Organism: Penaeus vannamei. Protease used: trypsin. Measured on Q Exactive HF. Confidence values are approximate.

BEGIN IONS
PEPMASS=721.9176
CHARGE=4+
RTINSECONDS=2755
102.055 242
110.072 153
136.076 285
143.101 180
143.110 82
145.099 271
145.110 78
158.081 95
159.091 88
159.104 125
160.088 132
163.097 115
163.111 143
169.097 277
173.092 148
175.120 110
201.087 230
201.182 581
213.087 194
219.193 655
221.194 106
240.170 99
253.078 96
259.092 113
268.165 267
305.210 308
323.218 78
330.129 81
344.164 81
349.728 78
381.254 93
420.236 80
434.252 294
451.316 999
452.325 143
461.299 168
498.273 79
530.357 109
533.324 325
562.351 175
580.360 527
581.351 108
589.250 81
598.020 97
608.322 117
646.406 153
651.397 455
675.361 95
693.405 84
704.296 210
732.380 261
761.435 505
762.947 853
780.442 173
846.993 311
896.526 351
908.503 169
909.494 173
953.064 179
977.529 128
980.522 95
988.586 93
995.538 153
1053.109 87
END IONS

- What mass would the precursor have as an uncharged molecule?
  The value is 2883.641 Da, the product of (m/z − 1.00728) and 4.

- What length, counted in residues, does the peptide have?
  Residues: 18.

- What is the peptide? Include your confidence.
  #1 [+304.2054]-EVIDFSPK[+304.2054]PAVLAEEAEK[+304.2054], firm, 99%

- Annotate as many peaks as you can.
  102.055 Imm-E
169.097 int(PA)
173.092 int(AE-CO)
201.087 int(AE)
259.092 int(EE)
268.165 int(PAV)
305.210 whole tag
330.129 int(AEE)
434.252 b1
451.316 y1
530.357 int(PK[+304.2054])
533.324 b2
562.351 y2-H2O
580.360 y2
646.406 b3
651.397 y3
761.435 b4
762.947 b8 2+
780.442 y4
846.993 b10 2+
896.526 b11 2+
908.503 b5
953.064 b12 2+
977.529 b6-H2O
980.522 y6
988.586 b13 2+
995.538 b6
1053.109 b14 2+

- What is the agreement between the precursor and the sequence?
  Calculated m/z 721.9163 implies an error of +1.8 ppm.